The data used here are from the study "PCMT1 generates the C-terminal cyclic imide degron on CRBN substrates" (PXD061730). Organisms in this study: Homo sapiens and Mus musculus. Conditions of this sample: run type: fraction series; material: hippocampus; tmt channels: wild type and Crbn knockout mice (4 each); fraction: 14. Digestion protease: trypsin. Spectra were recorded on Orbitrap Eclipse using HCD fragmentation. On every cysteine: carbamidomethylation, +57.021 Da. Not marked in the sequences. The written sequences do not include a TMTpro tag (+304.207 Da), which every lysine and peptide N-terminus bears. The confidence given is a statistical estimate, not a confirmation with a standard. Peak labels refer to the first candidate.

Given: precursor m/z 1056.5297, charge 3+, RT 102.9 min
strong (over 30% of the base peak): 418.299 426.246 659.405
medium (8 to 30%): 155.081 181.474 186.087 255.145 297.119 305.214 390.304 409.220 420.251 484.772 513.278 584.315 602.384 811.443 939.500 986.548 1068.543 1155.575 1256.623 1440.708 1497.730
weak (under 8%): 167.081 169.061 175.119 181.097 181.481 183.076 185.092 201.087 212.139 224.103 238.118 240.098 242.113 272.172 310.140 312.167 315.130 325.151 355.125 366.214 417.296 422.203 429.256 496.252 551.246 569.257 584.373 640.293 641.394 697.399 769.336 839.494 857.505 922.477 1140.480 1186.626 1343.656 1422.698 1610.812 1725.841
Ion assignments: 175.119 y(1), 272.172 y(2), 426.246 y(4), 513.278 y(5), 584.315 y(6), 697.399 y(7), 811.443 y(8), 939.500 y(9), 1068.543 y(10), 1155.575 y(11), 1256.623 y(12), 1343.656 y(13), 1440.708 y(14), 1497.730 y(15), 1610.812 y(16), 1725.841 y(17), 418.299 b(1), 602.384 b(3), 659.405 b(4), 857.505 b(6), 986.548 b(7), 1186.626 b(9), 255.145 y(2)-NH3, 312.167 y(3)-NH3, 409.220 y(4)-NH3, 496.252 y(5)-NH3, 922.477 y(9)-NH3, 1422.698 y(14)-H2O, 584.373 b(3)-H2O, 641.394 b(4)-H2O, 839.494 b(6)-H2O, 390.304 a(1), 155.081 internal-GP, 167.081 internal-PS-H2O, 183.076 internal-EA-H2O, 185.092 internal-PS, 186.087 internal-GQ, 201.087 internal-EA, 224.103 internal-PSG-H2O, 242.113 internal-PSG, 297.119 internal-EGQ-H2O, 315.130 internal-EGQ, 569.257 internal-PSGPTE, 305.214 intact tag
Putative peptide: LPSGPTEAEGQADLGPSTSEQNLASPGPR, probability 0.99
Theoretical neutral mass: 3166.5703 Da
Explained intensity: 84%
Bond coverage: 22 of 28
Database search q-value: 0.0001
Protein's organism: Mus musculus
Measured neutral mass: 3166.567 Da